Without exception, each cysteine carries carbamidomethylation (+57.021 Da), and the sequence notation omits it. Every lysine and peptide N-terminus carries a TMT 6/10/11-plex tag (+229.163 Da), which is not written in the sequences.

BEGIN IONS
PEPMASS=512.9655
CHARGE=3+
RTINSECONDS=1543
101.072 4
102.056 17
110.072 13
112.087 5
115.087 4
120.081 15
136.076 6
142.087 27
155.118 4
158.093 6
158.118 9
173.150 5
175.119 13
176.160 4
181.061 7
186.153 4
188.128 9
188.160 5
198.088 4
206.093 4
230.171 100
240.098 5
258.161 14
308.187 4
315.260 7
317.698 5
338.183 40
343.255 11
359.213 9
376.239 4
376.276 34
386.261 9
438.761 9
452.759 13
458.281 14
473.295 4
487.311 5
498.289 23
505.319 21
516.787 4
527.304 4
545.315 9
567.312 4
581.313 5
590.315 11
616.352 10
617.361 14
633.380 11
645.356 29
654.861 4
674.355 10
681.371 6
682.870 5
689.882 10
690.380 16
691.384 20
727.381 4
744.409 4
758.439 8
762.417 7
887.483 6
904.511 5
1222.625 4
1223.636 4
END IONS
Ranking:
* ERFIEQEK (confidence 0.99)
Elemental formula: C63[13C]8H115N15[15N]2O20 | Monoisotopic mass: 1535.8713 Da | Mass error: +2.2 ppm | Protein match: Plectin (Plec, Q9QXS1) | Protein positions: 2651-2658 | Measured neutral mass: 1535.875 Da
Ions assigned: y1 376.276; y2 505.319; y3 633.380; y4 762.417; b1 359.213; b2++ 258.161; b5 904.511; b5++ 452.759; b6++ 516.787; b7++ 581.313; y2-H2O 487.311; y3-NH3 616.352; y3-H2O++ 308.187; y4-H2O 744.409; b2-NH3 498.289; b3-NH3 645.356; b4-NH3 758.439; b5-NH3 887.483; Q immonium 101.072; E immonium 102.056; R-NH3 immonium 112.087; F immonium 120.081; intact tag 230.171

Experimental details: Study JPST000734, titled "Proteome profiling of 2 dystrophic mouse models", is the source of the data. The sample analysed here came from Mus musculus. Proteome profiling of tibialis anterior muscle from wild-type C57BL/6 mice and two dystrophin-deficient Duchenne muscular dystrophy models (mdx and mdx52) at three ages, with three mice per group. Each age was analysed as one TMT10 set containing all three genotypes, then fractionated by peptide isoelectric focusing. Sample details: strain: C57BL/6 background; material: tibialis anterior muscle; health: mixed: healthy and Duchenne muscular dystrophy models; time: 80 weeks of age; multiplexed genotypes: wild type, mdx, mdx52 (3 mice each); fraction: IEF fraction 67. The protease here was trypsin. Fragmentation: HCD; instrument: Q Exactive.